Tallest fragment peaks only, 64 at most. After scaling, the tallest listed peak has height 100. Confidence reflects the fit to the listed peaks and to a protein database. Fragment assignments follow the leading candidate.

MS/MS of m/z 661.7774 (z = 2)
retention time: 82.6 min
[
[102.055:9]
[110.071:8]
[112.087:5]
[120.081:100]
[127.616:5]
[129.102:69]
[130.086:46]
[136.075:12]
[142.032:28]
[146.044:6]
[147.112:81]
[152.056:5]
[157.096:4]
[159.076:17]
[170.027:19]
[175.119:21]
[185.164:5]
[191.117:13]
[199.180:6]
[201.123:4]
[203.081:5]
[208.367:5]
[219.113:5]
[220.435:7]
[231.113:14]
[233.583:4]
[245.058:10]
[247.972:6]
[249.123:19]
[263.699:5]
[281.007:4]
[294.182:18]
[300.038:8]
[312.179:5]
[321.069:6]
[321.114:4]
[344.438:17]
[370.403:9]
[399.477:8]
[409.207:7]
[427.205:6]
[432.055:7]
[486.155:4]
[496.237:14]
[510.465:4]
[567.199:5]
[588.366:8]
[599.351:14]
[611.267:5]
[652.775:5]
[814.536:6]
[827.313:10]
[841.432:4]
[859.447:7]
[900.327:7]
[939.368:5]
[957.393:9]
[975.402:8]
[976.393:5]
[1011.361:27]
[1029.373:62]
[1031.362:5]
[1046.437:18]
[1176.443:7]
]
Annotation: 147.112 [y1], 294.182 [y2], 409.207 [y3], 496.237 [y4], 611.267 [y5], 975.402 [y8], 1046.437 [y9], 827.313 [b7], 1029.373 [b9], 1176.443 [b10], 129.102 [y1-H2O], 130.086 [y1-NH3], 957.393 [y8-H2O], 1011.361 [b9-H2O], 102.055 [a1], 249.123 [a2], 652.775 [parent-H2O²⁺], 191.117 [int. FA-CO], 219.113 [int. FA], 120.081 [immonium F]
Interpretation: EFADNLDSDFK with a sodium ion in place of a proton (+21.982 Da) (unlocalised)
Confidence in the match: 90%
Precursor neutral mass: 1321.540 Da

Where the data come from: A multicistronic plasmid carrying several genes relevant to a synthetic cell, forming a partial minimal genome, was expressed in the recombinant PURE cell-free system. The sample: material: cell-free expression reaction (PURE system); time: 16 h at 37 °C; extract: tryptic digest. Cleavage enzyme: trypsin. Acquisition was done on Q Exactive.